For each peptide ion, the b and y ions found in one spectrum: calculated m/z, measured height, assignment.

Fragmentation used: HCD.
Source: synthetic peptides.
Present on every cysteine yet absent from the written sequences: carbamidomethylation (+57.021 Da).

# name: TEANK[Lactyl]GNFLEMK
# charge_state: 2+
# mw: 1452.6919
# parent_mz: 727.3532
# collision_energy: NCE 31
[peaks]
147.11 | 0.254 "y1+"
231.10 | 1.000 "b2+"
278.15 | 0.413 "y2+"
302.13 | 0.209 "b3+"
391.20 | 0.143 "y6++"
394.18 | 0.009 "b7++"
407.20 | 0.112 "y3+"
416.18 | 0.157 "b4+"
519.77 | 0.049 "y8++"
520.28 | 0.185 "y4+"
576.79 | 0.062 "y9++"
612.31 | 0.034 "y10++"
654.30 | 0.306 "b11++"
667.35 | 0.150 "y5+"
673.32 | 0.121 "b6+"
781.39 | 0.113 "y6+"
838.41 | 0.585 "y7+"
1038.53 | 0.369 "y8+"
1152.57 | 0.156 "y9+"
1223.61 | 0.405 "y10+"
1307.59 | 0.071 "b11+"

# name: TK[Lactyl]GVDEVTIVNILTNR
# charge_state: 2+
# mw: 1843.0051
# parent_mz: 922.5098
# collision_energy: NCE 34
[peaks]
175.12 | 0.156 "y1+"
289.16 | 0.077 "y2+"
302.17 | 0.592 "b2+"
359.19 | 0.703 "b3+"
390.21 | 0.193 "y3+"
458.26 | 0.135 "b4+"
503.29 | 0.252 "y4+"
573.29 | 0.084 "b5+"
616.38 | 0.093 "y5+"
702.33 | 0.060 "b6+"
730.42 | 0.339 "y6+"
801.40 | 0.028 "b7+"
829.49 | 0.471 "y7+"
902.45 | 0.014 "b8+"
942.57 | 0.352 "y8+"
1015.53 | 0.012 "b9+"
1043.62 | 1.000 "y9+"
1142.69 | 0.441 "y10+"
1271.73 | 0.344 "y11+"
1341.73 | 0.009 "b12+"
1386.76 | 0.722 "y12+"
1485.83 | 0.134 "y13+"
1542.85 | 0.758 "y14+"

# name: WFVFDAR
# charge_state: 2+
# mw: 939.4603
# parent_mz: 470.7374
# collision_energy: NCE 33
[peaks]
175.12 | 0.397 "y1+"
246.16 | 1.000 "y2+"
334.15 | 0.093 "b2+"
361.18 | 0.077 "y3+"
508.25 | 0.199 "y4+"
607.32 | 0.632 "y5+"
754.39 | 0.492 "y6+"

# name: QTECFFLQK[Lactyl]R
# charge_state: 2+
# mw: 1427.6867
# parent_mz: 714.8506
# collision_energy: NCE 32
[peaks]
175.12 | 0.799 "y1+"
230.11 | 0.362 "b2+"
359.16 | 0.267 "b3+"
375.24 | 0.461 "y2+"
455.76 | 0.026 "y6++"
503.29 | 0.810 "y3+"
535.78 | 0.018 "y7++"
616.38 | 0.993 "y4+"
650.82 | 0.041 "y9++"
763.45 | 1.000 "y5+"
910.51 | 0.769 "y6+"
926.41 | 0.007 "b7+"
1054.47 | 0.015 "b8+"
1199.59 | 0.006 "y8+"

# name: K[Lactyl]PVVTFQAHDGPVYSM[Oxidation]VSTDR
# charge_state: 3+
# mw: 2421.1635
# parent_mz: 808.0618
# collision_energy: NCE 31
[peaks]
175.12 | 0.675 "y1+"
290.15 | 0.038 "y2+"
298.18 | 0.760 "b2+"
299.18 | 0.041 "b5++"
391.19 | 0.050 "y3+"
397.24 | 1.000 "b3+"
478.23 | 0.252 "y4+"
496.31 | 0.223 "b4+"
537.25 | 0.255 "y9++"
540.80 | 0.066 "b9++"
577.29 | 0.059 "y5+"
598.31 | 0.286 "b10++"
614.29 | 0.023 "y11++"
626.82 | 0.236 "b11++"
675.35 | 0.206 "b12++"
724.33 | 0.144 "y6+"
724.88 | 0.151 "b13++"
740.33 | 0.230 "y13++"
811.36 | 0.391 "y7+"
839.88 | 0.031 "y15++"
872.49 | 0.014 "b7+"
923.45 | 0.131 "b16++"
943.52 | 0.020 "b8+"
963.94 | 0.319 "y17++"
972.98 | 0.027 "b17++"
974.42 | 0.107 "y8+"
1013.47 | 0.196 "y18++"
1016.50 | 0.026 "b18++"
1063.00 | 0.062 "y19++"
1073.49 | 0.089 "y9+"
1111.53 | 0.231 "y20++"
1124.53 | 0.059 "b20++"
1170.55 | 0.186 "y10+"
1195.61 | 0.015 "b10+"
1227.57 | 0.218 "y11+"
1342.59 | 0.366 "y12+"
1448.75 | 0.015 "b13+"
1479.65 | 0.068 "y13+"

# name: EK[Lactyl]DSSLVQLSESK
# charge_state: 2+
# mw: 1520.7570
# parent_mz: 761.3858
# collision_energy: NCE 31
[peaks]
147.11 | 0.960 "y1+"
234.14 | 0.319 "y2+"
330.17 | 0.453 "b2+"
363.19 | 0.297 "y3+"
450.22 | 0.342 "y4+"
563.30 | 0.561 "y5+"
596.81 | 0.133 "y11++"
688.33 | 0.050 "b12++"
691.36 | 0.894 "y6+"
790.43 | 0.506 "y7+"
903.51 | 0.630 "y8+"
959.47 | 0.016 "b8+"
990.55 | 0.295 "y9+"
1072.55 | 0.067 "b9+"
1077.58 | 0.394 "y10+"
1192.61 | 1.000 "y11+"

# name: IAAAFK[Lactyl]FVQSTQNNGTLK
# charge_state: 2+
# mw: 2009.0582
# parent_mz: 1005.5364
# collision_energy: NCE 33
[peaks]
147.11 | 0.235 "y1+"
185.13 | 0.500 "b2+"
256.17 | 0.765 "b3+"
260.20 | 0.169 "y2+"
327.20 | 0.295 "b4+"
418.27 | 0.196 "y4+"
474.27 | 0.239 "b5+"
532.31 | 0.236 "y5+"
646.35 | 0.358 "y6+"
674.39 | 0.110 "b6+"
774.41 | 0.177 "y7+"
875.46 | 0.411 "y8+"
962.49 | 1.000 "y9+"
1090.55 | 0.749 "y10+"
1189.62 | 0.817 "y11+"
1336.69 | 0.889 "y12+"
1536.80 | 0.345 "y13+"
1683.87 | 0.137 "y14+"

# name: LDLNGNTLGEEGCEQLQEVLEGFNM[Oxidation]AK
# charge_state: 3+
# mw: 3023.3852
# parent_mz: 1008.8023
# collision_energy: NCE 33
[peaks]
147.11 | 0.230 "y1+"
218.15 | 0.112 "y2+"
229.12 | 0.363 "b2+"
342.20 | 0.192 "b3+"
365.19 | 0.223 "y3+"
479.23 | 0.482 "y4+"
626.30 | 0.225 "y5+"
627.31 | 0.116 "b6+"
683.32 | 1.000 "y6+"
812.36 | 0.667 "y7+"
826.40 | 0.120 "y14++"
925.44 | 0.854 "y8+"
1024.51 | 0.491 "y9+"
1153.56 | 0.434 "y10+"
1281.61 | 0.232 "y11+"
1394.70 | 0.125 "y12+"

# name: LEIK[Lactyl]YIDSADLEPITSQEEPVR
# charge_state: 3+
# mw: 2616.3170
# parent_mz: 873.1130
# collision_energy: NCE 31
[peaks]
175.12 | 0.148 "y1+"
186.12 | 0.003 "y3++"
243.13 | 0.233 "b2+"
274.19 | 0.016 "y2+"
356.22 | 0.094 "b3+"
371.24 | 0.281 "y3+"
379.20 | 0.008 "y6++"
416.74 | 0.011 "b6++"
474.26 | 0.018 "b7++"
500.28 | 0.177 "y4+"
517.77 | 0.020 "b8++"
556.33 | 0.175 "b4+"
578.30 | 0.398 "y10++"
629.33 | 0.158 "y5+"
642.83 | 0.007 "y11++"
719.40 | 0.209 "b5+"
731.87 | 0.013 "b12++"
757.38 | 0.133 "y6+"
832.48 | 0.132 "b6+"
844.42 | 0.328 "y7+"
893.43 | 0.001 "y16++"
945.46 | 0.529 "y8+"
947.51 | 0.133 "b7+"
1031.50 | 0.018 "y18++"
1034.54 | 0.018 "b8+"
1058.55 | 0.139 "y9+"
1105.58 | 0.027 "b9+"
1155.60 | 1.000 "y10+"
1220.60 | 0.218 "b10+"
1284.64 | 0.024 "y11+"
1333.69 | 0.019 "b11+"
1397.73 | 0.006 "y12+"
1462.73 | 0.019 "b12+"
1512.75 | 0.003 "y13+"
1670.82 | 0.011 "y15+"
1898.93 | 0.008 "y17+"

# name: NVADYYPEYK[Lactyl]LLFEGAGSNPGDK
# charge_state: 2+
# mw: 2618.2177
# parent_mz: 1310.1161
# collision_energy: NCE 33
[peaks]
147.11 | 0.163 "y1+"
214.12 | 0.701 "b2+"
262.14 | 0.100 "y2+"
285.16 | 0.264 "b3+"
319.16 | 0.120 "y3+"
400.18 | 0.579 "b4+"
416.21 | 1.000 "y4+"
530.26 | 0.174 "y5+"
563.25 | 0.312 "b5+"
617.29 | 0.182 "y6+"
674.31 | 0.456 "y7+"
726.31 | 0.133 "b6+"
745.35 | 0.111 "y8+"
802.37 | 0.638 "y9+"
931.41 | 0.367 "y10+"
1078.48 | 0.495 "y11+"
1191.56 | 0.330 "y12+"
1304.65 | 0.270 "y13+"
1504.76 | 0.157 "y14+"
1893.92 | 0.238 "y17+"

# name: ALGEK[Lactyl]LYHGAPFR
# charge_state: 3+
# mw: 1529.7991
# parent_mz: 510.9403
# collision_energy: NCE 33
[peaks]
175.12 | 0.216 "y1+"
185.13 | 0.259 "b2+"
242.15 | 0.071 "b3+"
322.19 | 0.019 "y2+"
342.68 | 0.239 "y6++"
419.24 | 0.288 "y3+"
424.21 | 0.070 "y7++"
480.76 | 0.102 "y8++"
490.28 | 0.104 "y4+"
547.30 | 0.720 "y5+"
580.81 | 0.410 "y9++"
645.34 | 0.109 "y10++"
673.85 | 1.000 "y11++"
684.36 | 0.771 "y6+"
730.39 | 0.047 "y12++"
847.42 | 0.752 "y7+"
960.51 | 0.362 "y8+"
1160.62 | 0.065 "y9+"

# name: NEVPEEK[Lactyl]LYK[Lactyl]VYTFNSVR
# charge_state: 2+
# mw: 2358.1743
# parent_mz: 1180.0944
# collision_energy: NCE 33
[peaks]
175.12 | 0.229 "y1+"
244.09 | 1.000 "b2+"
343.16 | 0.487 "b3+"
361.22 | 0.070 "y3+"
475.26 | 0.103 "y4+"
622.33 | 0.149 "y5+"
723.38 | 0.332 "y6+"
869.43 | 0.041 "b13++"
886.44 | 0.720 "y7+"
898.42 | 0.053 "b7+"
985.51 | 0.572 "y8+"
1009.02 | 0.044 "y15++"
1185.63 | 0.604 "y9+"
1348.69 | 0.867 "y10+"
1461.77 | 0.528 "y11+"
1661.89 | 0.157 "y12+"
1790.93 | 0.121 "y13+"
1919.97 | 0.057 "y14+"

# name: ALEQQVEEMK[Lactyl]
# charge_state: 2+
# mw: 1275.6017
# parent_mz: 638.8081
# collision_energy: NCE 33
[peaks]
185.13 | 1.000 "b2+"
314.17 | 0.143 "b3+"
570.29 | 0.108 "b5+"
608.26 | 0.813 "y4+"
707.33 | 0.762 "y5+"
835.39 | 0.478 "y6+"
963.45 | 0.468 "y7+"
1092.49 | 0.851 "y8+"